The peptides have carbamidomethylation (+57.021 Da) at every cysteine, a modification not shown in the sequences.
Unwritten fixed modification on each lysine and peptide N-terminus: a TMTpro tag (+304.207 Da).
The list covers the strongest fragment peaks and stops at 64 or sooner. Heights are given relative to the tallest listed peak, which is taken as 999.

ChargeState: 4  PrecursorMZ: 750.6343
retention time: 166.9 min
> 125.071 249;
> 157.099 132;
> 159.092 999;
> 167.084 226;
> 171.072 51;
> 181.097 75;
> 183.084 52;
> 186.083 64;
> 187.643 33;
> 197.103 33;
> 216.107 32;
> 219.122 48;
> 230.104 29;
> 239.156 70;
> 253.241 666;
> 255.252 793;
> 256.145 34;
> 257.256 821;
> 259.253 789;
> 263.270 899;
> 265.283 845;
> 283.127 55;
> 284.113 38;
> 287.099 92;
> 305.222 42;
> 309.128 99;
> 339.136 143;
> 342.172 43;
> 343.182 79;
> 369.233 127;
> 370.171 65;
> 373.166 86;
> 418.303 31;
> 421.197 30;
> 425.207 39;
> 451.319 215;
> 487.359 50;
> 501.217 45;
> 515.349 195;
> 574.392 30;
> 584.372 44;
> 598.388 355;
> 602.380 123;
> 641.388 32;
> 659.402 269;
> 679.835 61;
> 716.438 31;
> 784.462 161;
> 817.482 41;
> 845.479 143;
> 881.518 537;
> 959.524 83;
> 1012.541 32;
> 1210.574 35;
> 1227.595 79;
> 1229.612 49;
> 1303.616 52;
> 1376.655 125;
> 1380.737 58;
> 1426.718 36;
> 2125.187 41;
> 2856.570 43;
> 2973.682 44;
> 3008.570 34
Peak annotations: y1 (451.319) | y2 (598.388) | y3 (784.462) | y4 (881.518) | b2 (515.349) | b3 (602.380) | b4 (659.402) | b5 (845.479) | b6 (959.524) | b10 (1376.655) | b3-H2O (584.372) | b4-H2O (641.388) | b9-H2O (1227.595) | a2 (487.359) | a3 (574.392) | a5 (817.482) | internal NGD (287.099) | internal PSAN (370.171) | Imm-W (159.092)
Match: PISGWNGDNMLEPSANMPWFK, almost certain, 99%
Modifications: only the fixed ones | Theoretical neutral mass: 2998.4967 Da | Precursor error: +3.8 ppm | Bond coverage: 10 of 20 | Measured neutral mass: 2998.508 Da | Peptide ends: one end was not made by the enzyme | Order not fixed by the main ion series: P1-I2, G7-M10, L11-M17

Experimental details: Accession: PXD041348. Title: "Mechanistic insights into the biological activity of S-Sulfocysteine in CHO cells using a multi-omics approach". The sample material stems from Cricetulus griseus. Digestion: trypsin. Source instrument: timsTOF Pro.